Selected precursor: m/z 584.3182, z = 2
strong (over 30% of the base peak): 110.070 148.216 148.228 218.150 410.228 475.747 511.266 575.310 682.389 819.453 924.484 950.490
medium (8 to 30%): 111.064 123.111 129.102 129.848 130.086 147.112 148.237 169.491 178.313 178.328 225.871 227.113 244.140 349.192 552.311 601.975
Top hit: SRPLVEHMAK [very high, 99%]
Mods: none | Elemental formula: C50H86N16O14S | Theoretical neutral mass: 1166.6230 Da | Mass error: -1.0 ppm | Intensity explained: 65% | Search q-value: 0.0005 | Termini: one end was not made by the enzyme | Order not shown by the fragments: S1-R2, P3-E6
Interpreted peaks: [(410.23, "b_7²⁺"), (511.27, "b_9²⁺"), (682.39, "b_6"), (475.75, "b_8²⁺"), (950.49, "b_8"), (819.45, "b_7"), (575.31, "precursor-H2O²⁺"), (110.07, "Imm-H"), (218.15, "y_2"), (349.19, "y_3"), (227.11, "b_2-NH3"), (244.14, "b_2"), (129.10, "y_1-H2O"), (130.09, "y_1-NH3"), (147.11, "y_1")]

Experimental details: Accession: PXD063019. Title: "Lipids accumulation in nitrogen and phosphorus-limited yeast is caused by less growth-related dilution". Organisms in this study: Yarrowia lipolytica and Rhodotorula toruloides. Experimental condition: strain: IFO0880; material: cells; method: label-free data-dependent acquisition, Orbitrap Fusion Lumos. Digestion: trypsin. Fragmentation method: HCD.